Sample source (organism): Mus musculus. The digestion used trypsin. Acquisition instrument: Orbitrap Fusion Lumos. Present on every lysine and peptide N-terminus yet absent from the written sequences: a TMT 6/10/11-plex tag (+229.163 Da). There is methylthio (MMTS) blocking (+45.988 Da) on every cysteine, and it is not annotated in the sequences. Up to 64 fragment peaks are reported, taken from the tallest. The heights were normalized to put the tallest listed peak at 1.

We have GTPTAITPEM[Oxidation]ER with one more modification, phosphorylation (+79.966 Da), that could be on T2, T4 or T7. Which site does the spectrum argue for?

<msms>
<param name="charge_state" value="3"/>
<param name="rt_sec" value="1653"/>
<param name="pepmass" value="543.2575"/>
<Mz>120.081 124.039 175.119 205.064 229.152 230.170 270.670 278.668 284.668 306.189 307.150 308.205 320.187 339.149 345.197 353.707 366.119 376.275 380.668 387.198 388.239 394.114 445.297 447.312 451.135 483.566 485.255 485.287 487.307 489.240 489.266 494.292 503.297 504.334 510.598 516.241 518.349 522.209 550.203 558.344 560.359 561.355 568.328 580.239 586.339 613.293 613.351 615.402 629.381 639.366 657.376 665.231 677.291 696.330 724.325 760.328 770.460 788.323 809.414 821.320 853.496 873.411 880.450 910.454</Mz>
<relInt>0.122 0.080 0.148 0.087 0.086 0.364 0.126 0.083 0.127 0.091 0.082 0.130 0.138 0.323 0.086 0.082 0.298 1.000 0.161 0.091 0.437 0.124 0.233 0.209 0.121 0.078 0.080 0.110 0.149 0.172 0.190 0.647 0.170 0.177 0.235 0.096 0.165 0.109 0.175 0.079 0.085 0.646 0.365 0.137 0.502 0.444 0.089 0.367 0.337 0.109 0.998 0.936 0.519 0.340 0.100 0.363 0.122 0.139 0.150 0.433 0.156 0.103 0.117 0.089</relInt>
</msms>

What is seen for b4 at 586.339, b5 at 657.376 and b6 at 770.460 fits T7 and does not fit T4. The ion evidence from b2 at 388.239, b4 at 586.339 and b5 at 657.376 matches a modified T7 and not a modification on T2. The peptide is GTPTAIT[Phospho]PEM[Oxidation]ER, with the modification on T7.

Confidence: almost certain, 99%
Fragment matches: 175.119 y1, 580.239 y4, 677.291 y5, 339.149 y5^2, 388.239 b2, 485.287 b3, 586.339 b4, 657.376 b5, 770.460 b6, 387.198 y3-64, 516.241 y4-64, 613.293 y5-64, 307.150 y5-64^2, 760.328 y6-98, 380.668 y6-98^2, 873.411 y7-98, 568.328 b4-18, 639.366 b5-18, 853.496 b7-98, 558.344 a4, 629.381 a5, 510.598 precursor-98^3, 230.170 tag ion